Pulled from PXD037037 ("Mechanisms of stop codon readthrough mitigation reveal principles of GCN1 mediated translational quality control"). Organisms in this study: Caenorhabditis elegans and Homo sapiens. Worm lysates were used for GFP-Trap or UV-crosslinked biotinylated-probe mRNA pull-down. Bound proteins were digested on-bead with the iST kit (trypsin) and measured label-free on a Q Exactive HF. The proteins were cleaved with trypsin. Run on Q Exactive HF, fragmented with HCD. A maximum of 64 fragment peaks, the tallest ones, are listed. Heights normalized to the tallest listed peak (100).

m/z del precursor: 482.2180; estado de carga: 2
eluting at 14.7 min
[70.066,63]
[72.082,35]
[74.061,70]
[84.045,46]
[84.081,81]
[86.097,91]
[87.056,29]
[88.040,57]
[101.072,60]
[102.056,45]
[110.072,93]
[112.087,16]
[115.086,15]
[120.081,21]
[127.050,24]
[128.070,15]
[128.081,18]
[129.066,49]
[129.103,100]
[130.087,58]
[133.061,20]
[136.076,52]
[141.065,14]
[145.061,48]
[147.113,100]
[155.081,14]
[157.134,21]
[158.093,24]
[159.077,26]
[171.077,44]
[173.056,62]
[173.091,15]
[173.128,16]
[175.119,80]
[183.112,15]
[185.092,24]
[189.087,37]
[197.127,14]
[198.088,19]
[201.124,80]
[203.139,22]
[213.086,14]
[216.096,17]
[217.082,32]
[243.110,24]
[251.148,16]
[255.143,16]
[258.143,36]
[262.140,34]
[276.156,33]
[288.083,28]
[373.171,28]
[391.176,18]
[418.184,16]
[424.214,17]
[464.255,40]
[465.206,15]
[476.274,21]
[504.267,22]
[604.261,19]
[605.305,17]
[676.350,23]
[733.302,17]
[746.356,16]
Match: DGDAETVEK 0.99
Monoisotopic mass: 962.4193 Da
Error: +2.3 ppm
Share of listed intensity explained: 37%
Protein: Pyrroline-5-carboxylate reductase (pycr-1, Q21544)
Protein positions: 140-148
Protein's organism: Caenorhabditis elegans
Precursor neutral mass: 962.421 Da
Order not fixed by the main ion series: D1-G2, A4-E5, T6-V7
Explained peaks: 72.082 (imm V), 74.061 (imm T), 84.045 (imm E-H2O), 84.081 (imm K-NH3), 88.040 (a1), 102.056 (imm E), 129.103 (y1-H2O), 130.087 (y1-NH3), 145.061 (a2), 147.113 (y1), 173.056 (b2), 258.143 (y2-H2O), 276.156 (y2), 288.083 (b3), 476.274 (y4), 676.350 (y6)